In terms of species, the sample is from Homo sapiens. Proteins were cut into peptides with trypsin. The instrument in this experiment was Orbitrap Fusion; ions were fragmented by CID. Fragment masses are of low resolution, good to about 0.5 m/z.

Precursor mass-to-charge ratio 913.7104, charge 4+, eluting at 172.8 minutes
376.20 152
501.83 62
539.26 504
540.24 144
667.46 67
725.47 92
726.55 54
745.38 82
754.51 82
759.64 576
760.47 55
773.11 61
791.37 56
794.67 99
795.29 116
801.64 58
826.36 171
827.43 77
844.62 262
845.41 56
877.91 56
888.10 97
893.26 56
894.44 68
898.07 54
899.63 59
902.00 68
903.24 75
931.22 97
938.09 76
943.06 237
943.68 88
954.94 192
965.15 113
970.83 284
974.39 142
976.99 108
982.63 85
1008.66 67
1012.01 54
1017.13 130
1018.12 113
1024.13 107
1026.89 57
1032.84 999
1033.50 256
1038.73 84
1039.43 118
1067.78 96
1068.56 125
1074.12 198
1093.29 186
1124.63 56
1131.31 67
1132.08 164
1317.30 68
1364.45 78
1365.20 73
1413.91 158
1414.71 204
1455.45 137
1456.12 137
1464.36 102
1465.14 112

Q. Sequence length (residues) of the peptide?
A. Residue count: 32.

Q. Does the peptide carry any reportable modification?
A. Yes - carbamidomethylation on C18 and a TMT 6/10/11-plex tag on K32.

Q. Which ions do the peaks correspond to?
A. 376.20 y1; 539.26 y2; 725.47 y3; 826.36 y4; 1124.63 y7; 759.64 y11(2+); 1074.12 y17(2+); 1132.08 y18(2+); 888.10 y22(3+); 791.37 b8; 1032.84 b20(2+); 1067.78 b21(2+); 1413.91 b28(2+); 1464.36 b29(2+); 1008.66 y16-H2O(2+); 844.62 y13(2+) or b17-H2O(2+); 540.24 y2 M+1; 726.55 y3 M+1; 827.43 y4 M+1

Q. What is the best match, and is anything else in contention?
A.
1. IESSSSTVAEGQTLDLSC[Carbamidomethyl]VVAGQAHAQVTWYK[TMT6plex] - firm, 99%

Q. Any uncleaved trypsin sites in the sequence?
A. Zero.